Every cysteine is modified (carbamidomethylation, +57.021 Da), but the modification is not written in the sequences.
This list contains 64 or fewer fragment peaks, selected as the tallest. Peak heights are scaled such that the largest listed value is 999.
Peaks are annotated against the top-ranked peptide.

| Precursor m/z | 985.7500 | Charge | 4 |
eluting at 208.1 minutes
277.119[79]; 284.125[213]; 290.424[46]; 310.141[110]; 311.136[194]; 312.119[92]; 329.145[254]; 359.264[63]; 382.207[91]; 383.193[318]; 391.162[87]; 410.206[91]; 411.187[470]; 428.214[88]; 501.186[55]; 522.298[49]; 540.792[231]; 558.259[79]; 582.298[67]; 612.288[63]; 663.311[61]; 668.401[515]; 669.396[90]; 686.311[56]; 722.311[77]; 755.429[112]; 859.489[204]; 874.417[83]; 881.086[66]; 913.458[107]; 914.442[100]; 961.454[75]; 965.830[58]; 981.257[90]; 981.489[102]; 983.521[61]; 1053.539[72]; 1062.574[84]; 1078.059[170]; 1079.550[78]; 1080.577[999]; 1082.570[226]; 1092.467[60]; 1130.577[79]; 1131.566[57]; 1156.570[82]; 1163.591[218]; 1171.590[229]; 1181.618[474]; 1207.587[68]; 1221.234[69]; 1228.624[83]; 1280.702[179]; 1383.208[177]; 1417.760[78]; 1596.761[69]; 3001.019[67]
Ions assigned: 359.264 [y3+] | 668.401 [y6+] | 755.429 [y7+] | 983.521 [y9+] | 1080.577 [y10+] | 540.792 [y10++] | 1181.618 [y11+] | 1280.702 [y12+] | 1417.760 [y13+] | 1383.208 [y25++] | 329.145 [b3+] | 428.214 [b4+] | 1062.574 [y10-H2O+] | 1163.591 [y11-H2O+] | 311.136 [b3-H2O+] | 312.119 [b3-NH3+] | 410.206 [b4-H2O+] | 411.187 [b4-NH3+] | 558.259 [b5-NH3+] | 686.311 [b6-H2O+] | 913.458 [b8-H2O+] | 914.442 [b8-NH3+] | 1156.570 [b10-H2O+] | 981.257 [p-NH3++++] | 277.119 [int FE] | 284.125 [int PGE] | 310.141 [int PPD] | 391.162 [int FEN]
Interpretation: QEAVFENLDKPGETQVISYEMLHVTPPMSPPDVLK via the M+1 peak (fairly high)
Modifications: none
Monoisotopic mass: 3937.9482 Da
Matched intensity: 66%
Cleavages seen: 11 of 34
Precursor neutral mass: 3938.971 Da (M+1 peak)
Residues the ladder does not order: Q1-A3, F5-K10, P11-L22, P27-M28, P30-D32, V33-K35

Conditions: Sampled organism(s): Homo sapiens. Experimental condition: material: colon mucosa biopsy (sigmoid); clinical group: healthy control; method: nanoLC C18, Q Exactive Plus, positive DDA, label-free. Digestion protease: trypsin. Fragmentation type: HCD.